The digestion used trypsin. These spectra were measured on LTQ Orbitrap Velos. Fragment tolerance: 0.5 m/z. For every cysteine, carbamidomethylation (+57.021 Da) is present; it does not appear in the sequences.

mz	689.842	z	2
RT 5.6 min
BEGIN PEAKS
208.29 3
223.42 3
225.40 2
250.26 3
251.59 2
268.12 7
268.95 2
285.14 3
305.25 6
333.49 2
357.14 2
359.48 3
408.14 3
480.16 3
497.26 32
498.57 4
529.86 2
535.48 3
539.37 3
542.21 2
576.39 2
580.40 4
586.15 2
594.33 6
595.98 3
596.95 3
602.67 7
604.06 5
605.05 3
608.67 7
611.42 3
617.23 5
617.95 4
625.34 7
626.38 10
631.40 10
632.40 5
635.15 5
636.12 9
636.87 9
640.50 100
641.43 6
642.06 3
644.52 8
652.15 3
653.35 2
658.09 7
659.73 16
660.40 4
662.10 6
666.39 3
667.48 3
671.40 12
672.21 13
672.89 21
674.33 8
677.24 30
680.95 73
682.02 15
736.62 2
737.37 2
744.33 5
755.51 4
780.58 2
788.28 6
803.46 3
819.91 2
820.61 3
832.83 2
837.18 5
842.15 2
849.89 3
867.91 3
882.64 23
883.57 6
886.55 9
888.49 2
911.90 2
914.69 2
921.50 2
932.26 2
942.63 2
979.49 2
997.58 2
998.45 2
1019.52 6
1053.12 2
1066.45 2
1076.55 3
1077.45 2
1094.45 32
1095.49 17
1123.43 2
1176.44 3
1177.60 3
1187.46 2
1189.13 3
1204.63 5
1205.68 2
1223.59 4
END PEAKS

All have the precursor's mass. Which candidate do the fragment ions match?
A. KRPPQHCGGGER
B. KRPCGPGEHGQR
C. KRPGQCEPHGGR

The answer is B. Matched b and y ions per candidate: 8 for A, 14 for B and 7 for C.

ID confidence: confident, 99%
Fragment annotation: 497.26: y4; 626.38: y5; 997.58: y9; 1094.45: y10; 542.21: b4; 882.64: b8; 1019.52: b9; 1204.63: b11; 666.39: y6-NH3; 979.49: y9-H2O; 268.12: b2-NH3; 680.95: p-H2O^2+; 883.57: b8 isotope; 1095.49: y10 isotope; 1205.68: b11 isotope